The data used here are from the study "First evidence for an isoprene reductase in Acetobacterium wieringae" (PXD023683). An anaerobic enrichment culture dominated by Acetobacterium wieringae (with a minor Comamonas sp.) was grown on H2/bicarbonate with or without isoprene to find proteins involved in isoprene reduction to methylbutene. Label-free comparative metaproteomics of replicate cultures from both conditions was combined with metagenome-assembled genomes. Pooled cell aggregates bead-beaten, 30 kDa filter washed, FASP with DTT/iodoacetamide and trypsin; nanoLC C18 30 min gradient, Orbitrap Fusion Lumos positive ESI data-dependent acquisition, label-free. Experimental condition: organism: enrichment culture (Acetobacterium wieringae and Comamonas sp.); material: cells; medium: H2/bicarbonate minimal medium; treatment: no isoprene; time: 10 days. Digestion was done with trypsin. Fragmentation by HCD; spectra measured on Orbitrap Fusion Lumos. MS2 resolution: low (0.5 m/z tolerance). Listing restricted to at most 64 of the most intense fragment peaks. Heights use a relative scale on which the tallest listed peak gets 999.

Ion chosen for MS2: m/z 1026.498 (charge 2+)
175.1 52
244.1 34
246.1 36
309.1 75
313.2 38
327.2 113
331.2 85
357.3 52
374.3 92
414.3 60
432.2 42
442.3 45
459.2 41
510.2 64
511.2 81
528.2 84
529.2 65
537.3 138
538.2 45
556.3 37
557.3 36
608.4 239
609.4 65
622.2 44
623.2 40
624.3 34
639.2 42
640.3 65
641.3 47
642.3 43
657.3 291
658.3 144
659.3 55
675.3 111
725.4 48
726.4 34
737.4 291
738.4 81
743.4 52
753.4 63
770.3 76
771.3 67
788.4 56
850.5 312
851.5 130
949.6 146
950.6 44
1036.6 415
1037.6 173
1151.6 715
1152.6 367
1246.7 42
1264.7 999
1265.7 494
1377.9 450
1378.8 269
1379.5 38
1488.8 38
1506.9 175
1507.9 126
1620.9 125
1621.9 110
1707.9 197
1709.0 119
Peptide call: ESQSNEIIDSVIEAYQAR
Match confidence: confident
Alternative assignments: none in contention
Chemical formula: C86H138N24O34
Calculated monoisotopic mass: 2050.9807 Da
Matched intensity: 84%
Bond coverage: 15 of 17
Residues whose order the peaks leave open: E1-Q3
Labelled peaks:
175.1: y1
246.1: y2
374.3: y3
537.3: y4
608.4: y5
737.4: y6
850.5: y7
949.6: y8
1036.6: y9
1151.6: y10
1264.7: y11
1377.9: y12
1506.9: y13
1620.9: y14
1707.9: y15
432.2: b4
675.3: b6
788.4: b7
357.3: y3-NH3
1246.7: y11-H2O
1488.8: y13-H2O
327.2: b3-H2O
414.3: b4-H2O
528.2: b5-H2O
657.3: b6-H2O
770.3: b7-H2O
538.2: y4 isotope
609.4: y5 isotope
738.4: y6 isotope
851.5: y7 isotope
950.6: y8 isotope
1037.6: y9 isotope
1152.6: y10 isotope
1265.7: y11 isotope
1378.8: y12 isotope
1507.9: y13 isotope
1621.9: y14 isotope
1709.0: y15 isotope